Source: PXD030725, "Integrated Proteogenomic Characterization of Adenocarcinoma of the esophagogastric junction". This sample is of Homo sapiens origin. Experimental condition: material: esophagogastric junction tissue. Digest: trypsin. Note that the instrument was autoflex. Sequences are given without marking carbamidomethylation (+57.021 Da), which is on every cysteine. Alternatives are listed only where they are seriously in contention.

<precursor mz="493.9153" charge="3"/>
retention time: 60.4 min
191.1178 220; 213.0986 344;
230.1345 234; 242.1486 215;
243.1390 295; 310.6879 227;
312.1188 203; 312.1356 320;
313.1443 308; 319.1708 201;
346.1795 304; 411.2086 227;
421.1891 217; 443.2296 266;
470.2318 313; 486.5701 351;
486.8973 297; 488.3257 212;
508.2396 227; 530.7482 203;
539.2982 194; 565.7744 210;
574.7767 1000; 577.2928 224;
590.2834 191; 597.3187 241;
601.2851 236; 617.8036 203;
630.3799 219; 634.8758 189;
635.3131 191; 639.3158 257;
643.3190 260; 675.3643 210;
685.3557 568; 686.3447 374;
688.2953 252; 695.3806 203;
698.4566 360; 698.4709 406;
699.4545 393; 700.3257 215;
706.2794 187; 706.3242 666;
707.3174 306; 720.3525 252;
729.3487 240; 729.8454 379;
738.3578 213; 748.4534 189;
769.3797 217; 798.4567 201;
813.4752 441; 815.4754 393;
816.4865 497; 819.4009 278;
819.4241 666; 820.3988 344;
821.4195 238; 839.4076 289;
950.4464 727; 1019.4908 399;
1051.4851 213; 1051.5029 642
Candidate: AFLPTMLEINHGH
Estimated probability: 0.99
Modifications: none | Chemical formula: C67H102N18O18S | Matched intensity: 29% | Organism: Homo sapiens | Neutral mass: 1478.724 Da | Termini: one end was not made by the enzyme
Fragment ions: 191.1178 (a2+); 213.0986 (y2+); 346.1795 (internal TML); 443.2296 (internal LPTM); 565.7744 (y10-H2O++); 574.7767 (y10++); 577.2928 (y5+); 643.3190 (b6-H2O+); 685.3557 (internal PTMLEI); 706.3242 (y6+); 819.4009 (y7+); 950.4464 (y8+); 1051.5029 (y9+)